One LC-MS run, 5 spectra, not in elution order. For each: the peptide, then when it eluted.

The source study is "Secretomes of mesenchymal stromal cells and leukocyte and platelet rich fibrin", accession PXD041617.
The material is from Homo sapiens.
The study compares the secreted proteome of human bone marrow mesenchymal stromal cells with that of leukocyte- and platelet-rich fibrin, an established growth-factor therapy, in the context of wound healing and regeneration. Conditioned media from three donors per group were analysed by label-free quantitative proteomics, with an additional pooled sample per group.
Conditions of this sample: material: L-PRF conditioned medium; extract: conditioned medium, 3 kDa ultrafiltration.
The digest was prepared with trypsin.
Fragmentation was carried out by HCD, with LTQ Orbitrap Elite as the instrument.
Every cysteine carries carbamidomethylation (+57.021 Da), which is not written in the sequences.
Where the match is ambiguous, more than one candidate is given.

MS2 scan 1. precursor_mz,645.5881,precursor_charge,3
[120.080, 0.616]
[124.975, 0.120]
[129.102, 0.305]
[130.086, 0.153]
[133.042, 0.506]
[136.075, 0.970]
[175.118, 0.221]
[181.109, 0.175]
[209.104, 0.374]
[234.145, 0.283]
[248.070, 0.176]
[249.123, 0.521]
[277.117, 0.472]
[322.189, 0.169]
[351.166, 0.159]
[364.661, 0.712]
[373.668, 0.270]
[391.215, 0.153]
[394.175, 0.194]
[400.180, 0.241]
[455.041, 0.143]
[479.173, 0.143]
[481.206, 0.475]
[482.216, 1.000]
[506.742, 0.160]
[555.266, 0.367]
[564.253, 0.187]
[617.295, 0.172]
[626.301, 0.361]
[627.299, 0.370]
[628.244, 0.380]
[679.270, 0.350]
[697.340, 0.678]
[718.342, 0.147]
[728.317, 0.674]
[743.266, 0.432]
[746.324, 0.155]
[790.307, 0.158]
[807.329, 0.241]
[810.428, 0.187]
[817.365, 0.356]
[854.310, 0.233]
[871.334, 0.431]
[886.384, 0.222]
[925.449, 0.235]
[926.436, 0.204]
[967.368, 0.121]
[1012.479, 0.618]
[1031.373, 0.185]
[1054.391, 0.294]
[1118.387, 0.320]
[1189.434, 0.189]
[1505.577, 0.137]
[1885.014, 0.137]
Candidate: HALCYTASCQDM(+15.99)SCSK (confidence 0.99)
Fragment assignments:
482.216 b4
136.075 imm(Y)
364.661 b6-H2O++
728.317 b6-H2O
133.042 imm(C(cam))
481.206 y4
743.266 y6
871.334 y7
628.244 y5
209.104 b2
817.365 b7
679.270 y6-CH4SO
1118.387 y9
129.102 y1-H2O
1054.391 y9-CH4SO
234.145 y2
373.668 b6++
400.180 b7-H2O++
807.329 y7-CH4SO
854.310 y7-NH3
886.384 b8-H2O
394.175 y3
1189.434 y10
1031.373 y8
248.070 int. SC
181.109 a2
322.189 b3
746.324 b6
130.086 y1-NH3
tR = 23.4 min

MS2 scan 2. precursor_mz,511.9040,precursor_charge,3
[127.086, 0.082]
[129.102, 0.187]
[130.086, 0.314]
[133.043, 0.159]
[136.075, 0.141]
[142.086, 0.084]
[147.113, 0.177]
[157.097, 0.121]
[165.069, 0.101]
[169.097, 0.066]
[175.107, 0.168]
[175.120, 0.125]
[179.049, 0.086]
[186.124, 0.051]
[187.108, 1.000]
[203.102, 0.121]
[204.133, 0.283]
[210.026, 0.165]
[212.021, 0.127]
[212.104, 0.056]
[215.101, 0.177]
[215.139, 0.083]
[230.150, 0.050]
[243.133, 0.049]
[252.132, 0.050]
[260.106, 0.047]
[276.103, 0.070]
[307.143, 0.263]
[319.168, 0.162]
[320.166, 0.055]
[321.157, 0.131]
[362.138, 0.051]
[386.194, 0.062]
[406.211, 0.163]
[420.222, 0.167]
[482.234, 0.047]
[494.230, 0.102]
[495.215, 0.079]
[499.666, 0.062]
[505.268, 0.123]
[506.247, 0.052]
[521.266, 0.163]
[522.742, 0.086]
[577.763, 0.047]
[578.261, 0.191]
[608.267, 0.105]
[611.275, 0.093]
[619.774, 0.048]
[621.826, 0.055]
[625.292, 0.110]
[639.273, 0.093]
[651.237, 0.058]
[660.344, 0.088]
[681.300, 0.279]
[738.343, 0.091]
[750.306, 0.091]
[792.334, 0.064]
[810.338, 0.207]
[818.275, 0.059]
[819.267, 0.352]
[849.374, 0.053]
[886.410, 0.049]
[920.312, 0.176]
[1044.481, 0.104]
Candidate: LEGPNNVECTTSGR (confidence 0.99)
Fragment assignments:
681.300 y6
810.338 y7
420.222 y4
521.266 y5
319.168 y3
133.043 imm(C(cam))
175.120 y1
625.292 b6
608.267 b6-NH3
494.230 b5-NH3
215.139 a2
792.334 y7-H2O
252.132 y5-H2O++
243.133 b2
Probable co-eluting peptide: DVM(+15.99)QGTDEHVVCK (3+), giving y1 147.113, b2 215.101, y2 307.143, b3 362.138, y3 406.211, y7 886.410, y9 1044.481
tR = 28.1 min

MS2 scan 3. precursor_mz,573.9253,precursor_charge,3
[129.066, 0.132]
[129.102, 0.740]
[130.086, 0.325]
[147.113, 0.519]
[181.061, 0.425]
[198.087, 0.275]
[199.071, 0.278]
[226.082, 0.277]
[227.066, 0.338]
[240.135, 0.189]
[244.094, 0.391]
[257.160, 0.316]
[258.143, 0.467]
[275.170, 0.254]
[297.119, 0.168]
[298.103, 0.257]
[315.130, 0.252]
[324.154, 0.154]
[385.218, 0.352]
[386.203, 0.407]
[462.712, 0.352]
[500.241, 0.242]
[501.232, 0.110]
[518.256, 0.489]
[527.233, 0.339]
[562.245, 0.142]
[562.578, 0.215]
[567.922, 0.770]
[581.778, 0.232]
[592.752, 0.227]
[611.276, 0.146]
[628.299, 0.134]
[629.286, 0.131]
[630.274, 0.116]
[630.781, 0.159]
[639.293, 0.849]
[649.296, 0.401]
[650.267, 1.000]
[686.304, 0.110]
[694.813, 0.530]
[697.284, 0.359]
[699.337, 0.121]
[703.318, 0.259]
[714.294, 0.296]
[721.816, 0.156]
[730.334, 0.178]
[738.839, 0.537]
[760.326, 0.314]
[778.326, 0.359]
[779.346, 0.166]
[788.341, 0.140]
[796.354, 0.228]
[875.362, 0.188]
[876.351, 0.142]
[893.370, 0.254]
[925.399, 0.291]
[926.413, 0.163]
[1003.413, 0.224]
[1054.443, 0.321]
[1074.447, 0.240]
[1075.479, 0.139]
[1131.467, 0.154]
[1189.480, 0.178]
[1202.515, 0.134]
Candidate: QDAQDRLDEMDQQK (confidence 0.99)
Fragment assignments:
650.267 b11-H2O++
639.293 y10++
567.922 precursor-H2O+++
129.102 y1-H2O
738.839 y12++
694.813 y11-NH3++
147.113 y1
518.256 y4
258.143 y2-NH3
386.203 y3-NH3
649.296 y5
244.094 b2
697.284 b6-NH3
385.218 y3-H2O
462.712 b8-H2O++
527.233 b9-H2O++
227.066 b2-NH3
130.086 y1-NH3
1054.443 b9-NH3
257.160 y2-H2O
760.326 y6-H2O
714.294 b12-H2O++
925.399 b8-NH3
226.082 b2-H2O
703.318 y11++
298.103 b3-NH3
275.170 y2
893.370 y7
315.130 b3
500.241 y4-H2O
581.778 y9++
796.354 y13++
592.752 b10-H2O++
875.362 y7-H2O
730.334 y12-NH3++
297.119 b3-H2O
630.781 y10-NH3++
1202.515 b10
501.232 y4-NH3
tR = 29.0 min

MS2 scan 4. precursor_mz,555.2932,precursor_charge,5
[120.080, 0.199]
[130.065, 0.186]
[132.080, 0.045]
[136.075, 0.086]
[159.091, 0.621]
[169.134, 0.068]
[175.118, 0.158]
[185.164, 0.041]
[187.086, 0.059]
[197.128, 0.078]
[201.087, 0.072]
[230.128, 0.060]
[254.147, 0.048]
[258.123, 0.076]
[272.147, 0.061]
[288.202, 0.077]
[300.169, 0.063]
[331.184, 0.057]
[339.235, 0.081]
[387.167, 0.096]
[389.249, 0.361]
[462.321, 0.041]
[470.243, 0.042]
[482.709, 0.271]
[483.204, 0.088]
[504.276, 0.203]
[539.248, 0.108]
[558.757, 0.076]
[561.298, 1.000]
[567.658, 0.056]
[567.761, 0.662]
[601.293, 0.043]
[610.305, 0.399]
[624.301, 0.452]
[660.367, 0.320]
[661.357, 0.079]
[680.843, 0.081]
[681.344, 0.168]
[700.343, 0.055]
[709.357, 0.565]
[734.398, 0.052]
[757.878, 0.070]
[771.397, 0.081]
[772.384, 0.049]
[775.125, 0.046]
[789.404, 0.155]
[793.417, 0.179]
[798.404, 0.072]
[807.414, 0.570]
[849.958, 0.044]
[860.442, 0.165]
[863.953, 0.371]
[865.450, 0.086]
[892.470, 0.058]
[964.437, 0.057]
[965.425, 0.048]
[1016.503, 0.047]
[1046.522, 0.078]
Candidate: ERGPEEEHLGILGPVIWAEVGDTIR (confidence 0.99)
Fragment assignments:
561.298 y5
567.761 b10++
159.091 imm(W)
807.414 b15++
709.357 b13++
624.301 b11++
863.953 b16++
389.249 y3
660.367 y6
482.709 b8++
504.276 y4
860.442 y8
175.118 y1
789.404 y7
539.248 b9++
387.167 int. WAE
771.397 y7-H2O
680.843 b12++
1046.522 y9
197.128 int. PV
288.202 y2
558.757 b10-H2O++
258.123 int. WA
798.404 b15-H2O++
201.087 int. AE
757.878 b14++
169.134 int. PV-CO
300.169 int. IW
272.147 y5-H2O++
230.128 int. WA-CO
700.343 b13-H2O++
772.384 y7-NH3
254.147 int. GPV
tR = 132.5 min

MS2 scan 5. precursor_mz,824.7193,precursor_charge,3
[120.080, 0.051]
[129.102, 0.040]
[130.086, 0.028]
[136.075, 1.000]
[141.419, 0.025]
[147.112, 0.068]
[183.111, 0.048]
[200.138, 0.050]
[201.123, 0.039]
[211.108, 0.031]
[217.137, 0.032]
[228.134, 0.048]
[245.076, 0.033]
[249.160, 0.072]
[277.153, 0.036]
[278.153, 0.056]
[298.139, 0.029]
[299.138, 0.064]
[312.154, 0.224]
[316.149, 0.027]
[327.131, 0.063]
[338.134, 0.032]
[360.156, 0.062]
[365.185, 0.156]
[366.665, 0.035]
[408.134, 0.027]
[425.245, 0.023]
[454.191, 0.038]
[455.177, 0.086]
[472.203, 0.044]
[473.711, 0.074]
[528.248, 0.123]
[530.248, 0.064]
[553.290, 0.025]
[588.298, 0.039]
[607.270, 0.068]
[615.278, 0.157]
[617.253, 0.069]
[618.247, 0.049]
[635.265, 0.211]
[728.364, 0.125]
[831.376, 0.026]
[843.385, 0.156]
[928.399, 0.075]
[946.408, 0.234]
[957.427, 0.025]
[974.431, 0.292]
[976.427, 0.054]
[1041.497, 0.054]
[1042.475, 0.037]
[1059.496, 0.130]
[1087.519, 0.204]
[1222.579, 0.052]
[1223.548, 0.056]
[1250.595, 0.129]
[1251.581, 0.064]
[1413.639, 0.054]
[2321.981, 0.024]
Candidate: QVEDYPVDIYYLMDLSYSMK (confidence 0.99)
Fragment assignments:
136.075 imm(Y)
974.431 y8
946.408 b8
312.154 int. PVD
635.265 b5
1087.519 y9
615.278 y5
843.385 y7
365.185 y3
1059.496 b9
728.364 y6
528.248 y4
455.177 b4-NH3
928.399 b8-H2O
249.160 int. IY-CO
617.253 b5-H2O
147.112 y1
607.270 a5
299.138 y5-H2O++
327.131 int. YY
360.156 int. LMD
278.153 y2
1041.497 b9-H2O
1413.639 y11
200.138 a2
183.111 int. LS-H2O
228.134 b2
472.203 b4
129.102 y1-H2O
201.123 int. LS
588.298 int. PVDIY
454.191 b4-H2O
1042.475 b9-NH3
277.153 int. IY
245.076 int. ED
338.134 int. SYS
211.108 b2-NH3
298.139 int. DLS-H2O
130.086 y1-NH3
316.149 int. DLS
tR = 160.9 min